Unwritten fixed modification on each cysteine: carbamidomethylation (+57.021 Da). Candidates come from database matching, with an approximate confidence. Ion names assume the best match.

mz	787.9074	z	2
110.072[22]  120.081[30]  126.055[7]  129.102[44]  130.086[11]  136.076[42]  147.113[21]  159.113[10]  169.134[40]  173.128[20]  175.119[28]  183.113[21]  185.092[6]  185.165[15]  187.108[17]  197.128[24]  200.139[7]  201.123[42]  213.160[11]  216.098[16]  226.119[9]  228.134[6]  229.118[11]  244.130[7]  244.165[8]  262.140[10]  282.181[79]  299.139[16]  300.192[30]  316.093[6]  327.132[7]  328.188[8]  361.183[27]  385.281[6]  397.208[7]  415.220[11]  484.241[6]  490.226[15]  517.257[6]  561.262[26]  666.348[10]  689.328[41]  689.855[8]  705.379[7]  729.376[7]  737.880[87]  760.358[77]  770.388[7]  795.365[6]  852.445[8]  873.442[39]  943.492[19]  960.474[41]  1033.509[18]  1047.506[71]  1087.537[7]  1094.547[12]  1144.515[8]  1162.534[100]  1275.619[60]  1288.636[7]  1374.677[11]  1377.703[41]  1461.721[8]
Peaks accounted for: 175.119 (y1), 361.183 (y3), 490.226 (y4), 561.262 (y5), 760.358 (y7), 873.442 (y8), 960.474 (y9), 1047.506 (y10), 1162.534 (y11), 1275.619 (y12), 1374.677 (y13), 1461.721 (y14), 201.123 (b2), 300.192 (b3), 1144.515 (y11-H2O), 183.113 (b2-H2O), 282.181 (b3-H2O), 173.128 (a2), 159.113 (SV-CO internal), 185.165 (VL-CO internal), 187.108 (SV internal), 213.160 (VL internal), 229.118 (LD internal), 328.188 (VLD internal), 415.220 (SVLD internal)
First choice: ISVLDSSLAQAEGER [0.99]
Modifications: none | Formula: C65H111N19O26 | Intensity explained: 55% | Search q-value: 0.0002 | Stretches of unproven order: A9-Q10, G13-E14

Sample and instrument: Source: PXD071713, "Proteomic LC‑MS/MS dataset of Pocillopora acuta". The sample was taken from Pocillopora acuta. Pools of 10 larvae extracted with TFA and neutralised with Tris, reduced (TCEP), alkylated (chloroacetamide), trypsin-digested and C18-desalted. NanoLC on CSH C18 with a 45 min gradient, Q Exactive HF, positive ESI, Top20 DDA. Sample details: material: whole larvae (pool of 10); time: planula larva. Proteins were subjected to digestion with trypsin. Acquisition: HCD on Q Exactive HF.